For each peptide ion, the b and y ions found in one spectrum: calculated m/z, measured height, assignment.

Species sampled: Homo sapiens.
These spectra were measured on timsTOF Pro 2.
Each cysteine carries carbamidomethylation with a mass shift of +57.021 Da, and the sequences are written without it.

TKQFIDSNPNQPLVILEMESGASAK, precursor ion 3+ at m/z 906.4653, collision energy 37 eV
mass_to_charge:230.15; height:257; assignment:b2 / mass_to_charge:305.18; height:114; assignment:y3 / mass_to_charge:358.21; height:205; assignment:b3 /
mass_to_charge:376.22; height:386; assignment:y4 / mass_to_charge:433.24; height:209; assignment:y5 / mass_to_charge:455.20; height:52; assignment:y9^2 /
mass_to_charge:505.28; height:324; assignment:b4 / mass_to_charge:511.74; height:209; assignment:y10^2 / mass_to_charge:520.27; height:262; assignment:y6 /
mass_to_charge:568.29; height:181; assignment:y11^2 / mass_to_charge:573.28; height:181; assignment:b10^2 / mass_to_charge:618.36; height:357; assignment:b5 /
mass_to_charge:637.31; height:1000; assignment:b11^2 / mass_to_charge:649.32; height:486; assignment:y7 / mass_to_charge:685.84; height:443; assignment:b12^2 /
mass_to_charge:722.89; height:295; assignment:y14^2 / mass_to_charge:733.39; height:257; assignment:b6 / mass_to_charge:742.38; height:262; assignment:b13^2 /
mass_to_charge:780.36; height:338; assignment:y8 / mass_to_charge:786.92; height:48; assignment:y15^2 / mass_to_charge:791.91; height:324; assignment:b14^2 /
mass_to_charge:820.42; height:138; assignment:b7 / mass_to_charge:848.46; height:171; assignment:b15^2 / mass_to_charge:892.47; height:400; assignment:y17^2 /
mass_to_charge:905.00; height:62; assignment:b16^2 / mass_to_charge:909.40; height:395; assignment:y9 / mass_to_charge:934.46; height:310; assignment:b8 /
mass_to_charge:969.52; height:152; assignment:b17^2 / mass_to_charge:1022.48; height:252; assignment:y10 / mass_to_charge:1035.04; height:181; assignment:b18^2 /
mass_to_charge:1099.56; height:367; assignment:b19^2 / mass_to_charge:1107.06; height:262; assignment:y21^2 / mass_to_charge:1135.57; height:114; assignment:y11 /
mass_to_charge:1143.08; height:124; assignment:b20^2 / mass_to_charge:1145.56; height:248; assignment:b10 / mass_to_charge:1171.59; height:152; assignment:b21^2 /
mass_to_charge:1180.59; height:57; assignment:y22^2 / mass_to_charge:1207.11; height:219; assignment:b22^2 / mass_to_charge:1234.63; height:457; assignment:y12 /
mass_to_charge:1244.62; height:62; assignment:y23^2 / mass_to_charge:1250.62; height:190; assignment:b23^2 / mass_to_charge:1273.62; height:295; assignment:b11 /
mass_to_charge:1286.14; height:229; assignment:b24^2 / mass_to_charge:1347.72; height:114; assignment:y13 / mass_to_charge:1370.67; height:257; assignment:b12 /
mass_to_charge:1444.77; height:352; assignment:y14 / mass_to_charge:1483.75; height:114; assignment:b13 / mass_to_charge:1686.87; height:190; assignment:y16

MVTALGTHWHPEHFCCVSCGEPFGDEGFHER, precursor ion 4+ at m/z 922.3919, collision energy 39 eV
mass_to_charge:294.65; height:354; assignment:y4^2 / mass_to_charge:403.20; height:200; assignment:b4 / mass_to_charge:516.29; height:169; assignment:b5 /
mass_to_charge:588.29; height:385; assignment:y4 / mass_to_charge:595.76; height:1000; assignment:y10^2 / mass_to_charge:688.80; height:377; assignment:y12^2 /
mass_to_charge:946.40; height:77; assignment:y8 / mass_to_charge:982.92; height:161; assignment:b16^2 / mass_to_charge:1093.47; height:238; assignment:y9 /
mass_to_charge:1184.50; height:77; assignment:b20^2 / mass_to_charge:1190.52; height:200; assignment:y10 / mass_to_charge:1249.02; height:323; assignment:b21^2 /
mass_to_charge:1345.53; height:223; assignment:y22^2 / mass_to_charge:1371.08; height:623; assignment:b23^2 / mass_to_charge:1623.67; height:85; assignment:b28^2

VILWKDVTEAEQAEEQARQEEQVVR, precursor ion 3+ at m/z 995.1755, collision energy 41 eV
mass_to_charge:326.24; height:1000; assignment:b3 / mass_to_charge:512.32; height:747; assignment:b4 / mass_to_charge:950.46; height:338; assignment:y16^2 /
mass_to_charge:1014.98; height:761; assignment:y17^2 / mass_to_charge:1172.55; height:465; assignment:y20^2 / mass_to_charge:1236.60; height:662; assignment:y21^2 /
mass_to_charge:1242.11; height:732; assignment:b21^2 / mass_to_charge:1405.20; height:380; assignment:b24^2

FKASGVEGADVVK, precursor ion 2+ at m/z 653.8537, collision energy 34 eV
mass_to_charge:246.18; height:328; assignment:y2 / mass_to_charge:276.17; height:500; assignment:b2 / mass_to_charge:345.25; height:137; assignment:y3 /
mass_to_charge:347.21; height:473; assignment:b3 / mass_to_charge:434.24; height:252; assignment:b4 / mass_to_charge:460.28; height:317; assignment:y4 /
mass_to_charge:491.26; height:198; assignment:b5 / mass_to_charge:531.31; height:122; assignment:y5 / mass_to_charge:588.34; height:576; assignment:y6 /
mass_to_charge:590.33; height:118; assignment:b6 / mass_to_charge:717.38; height:126; assignment:y7 / mass_to_charge:719.37; height:160; assignment:b7 /
mass_to_charge:776.39; height:38; assignment:b8 / mass_to_charge:816.45; height:134; assignment:y8 / mass_to_charge:847.43; height:84; assignment:b9 /
mass_to_charge:873.47; height:202; assignment:y9 / mass_to_charge:960.50; height:344; assignment:y10 / mass_to_charge:962.46; height:172; assignment:b10 /
mass_to_charge:1031.54; height:1000; assignment:y11 / mass_to_charge:1061.53; height:240; assignment:b11 / mass_to_charge:1160.59; height:50; assignment:b12

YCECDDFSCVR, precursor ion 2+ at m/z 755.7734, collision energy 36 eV
mass_to_charge:274.19; height:119; assignment:y2 / mass_to_charge:324.10; height:406; assignment:b2 / mass_to_charge:434.22; height:59; assignment:y3 /
mass_to_charge:453.14; height:252; assignment:b3 / mass_to_charge:521.25; height:1000; assignment:y4 / mass_to_charge:613.17; height:129; assignment:b4 /
mass_to_charge:668.32; height:515; assignment:y5 / mass_to_charge:783.35; height:644; assignment:y6 / mass_to_charge:898.37; height:475; assignment:y7 /
mass_to_charge:990.30; height:332; assignment:b7 / mass_to_charge:1058.40; height:297; assignment:y8 / mass_to_charge:1187.45; height:475; assignment:y9 /
mass_to_charge:1237.36; height:104; assignment:b9 / mass_to_charge:1347.48; height:59; assignment:y10

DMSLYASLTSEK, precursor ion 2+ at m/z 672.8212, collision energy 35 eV
mass_to_charge:247.07; height:418; assignment:b2 / mass_to_charge:334.11; height:435; assignment:b3 / mass_to_charge:363.19; height:512; assignment:y3 /
mass_to_charge:447.19; height:135; assignment:b4 / mass_to_charge:464.24; height:318; assignment:y4 / mass_to_charge:577.32; height:359; assignment:y5 /
mass_to_charge:610.25; height:300; assignment:b5 / mass_to_charge:664.35; height:365; assignment:y6 / mass_to_charge:681.29; height:265; assignment:b6 /
mass_to_charge:735.39; height:1000; assignment:y7 / mass_to_charge:898.45; height:712; assignment:y8 / mass_to_charge:1011.54; height:165; assignment:y9 /
mass_to_charge:1069.49; height:59; assignment:b10 / mass_to_charge:1098.57; height:659; assignment:y10

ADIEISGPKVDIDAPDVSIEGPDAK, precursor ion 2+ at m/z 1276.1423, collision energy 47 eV
mass_to_charge:430.23; height:843; assignment:y4 / mass_to_charge:487.25; height:216; assignment:y5 / mass_to_charge:542.28; height:549; assignment:b5 /
mass_to_charge:686.34; height:431; assignment:b7 / mass_to_charge:1198.59; height:1000; assignment:y12

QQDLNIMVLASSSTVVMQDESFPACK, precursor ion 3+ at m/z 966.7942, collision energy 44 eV
mass_to_charge:307.14; height:460; assignment:y2 / mass_to_charge:372.15; height:752; assignment:b3 / mass_to_charge:475.23; height:1000; assignment:y4 /
mass_to_charge:541.23; height:593; assignment:y9^2 / mass_to_charge:606.75; height:310; assignment:y10^2 / mass_to_charge:622.30; height:97; assignment:y5 /
mass_to_charge:656.29; height:97; assignment:y11^2 / mass_to_charge:709.33; height:478; assignment:y6 / mass_to_charge:712.36; height:89; assignment:b6 /
mass_to_charge:838.38; height:274; assignment:y7 / mass_to_charge:843.40; height:97; assignment:b7 / mass_to_charge:942.47; height:89; assignment:b8 /
mass_to_charge:953.40; height:451; assignment:y8 / mass_to_charge:1055.56; height:230; assignment:b9 / mass_to_charge:1081.46; height:221; assignment:y9 /
mass_to_charge:1212.50; height:89; assignment:y10 / mass_to_charge:1300.66; height:451; assignment:b12 / mass_to_charge:1311.57; height:310; assignment:y11 /
mass_to_charge:1410.64; height:398; assignment:y12

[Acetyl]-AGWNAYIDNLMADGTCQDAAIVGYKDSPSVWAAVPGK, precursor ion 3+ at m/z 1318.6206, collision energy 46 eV
mass_to_charge:301.19; height:1000; assignment:y3 / mass_to_charge:357.16; height:600; assignment:b3 / mass_to_charge:400.26; height:424; assignment:y4 /
mass_to_charge:471.20; height:706; assignment:b4 / mass_to_charge:542.24; height:847; assignment:b5 / mass_to_charge:542.33; height:624; assignment:y6 /
mass_to_charge:705.30; height:706; assignment:b6 / mass_to_charge:728.41; height:459; assignment:y7 / mass_to_charge:752.89; height:118; assignment:y14^2 /
mass_to_charge:781.40; height:588; assignment:y15^2 / mass_to_charge:818.38; height:329; assignment:b7 / mass_to_charge:830.94; height:506; assignment:y16^2 /
mass_to_charge:1047.45; height:247; assignment:b9 / mass_to_charge:1080.06; height:118; assignment:y21^2 / mass_to_charge:1160.54; height:294; assignment:b10 /
mass_to_charge:1213.62; height:435; assignment:y12 / mass_to_charge:1239.11; height:306; assignment:y24^2 / mass_to_charge:1291.58; height:129; assignment:b11 /
mass_to_charge:1296.62; height:271; assignment:y25^2 / mass_to_charge:1332.14; height:129; assignment:y26^2 / mass_to_charge:1397.66; height:588; assignment:y27^2 /
mass_to_charge:1454.20; height:118; assignment:y28^2 / mass_to_charge:1511.23; height:471; assignment:y29^2 / mass_to_charge:1568.74; height:459; assignment:y30^2 /
mass_to_charge:1625.28; height:294; assignment:y31^2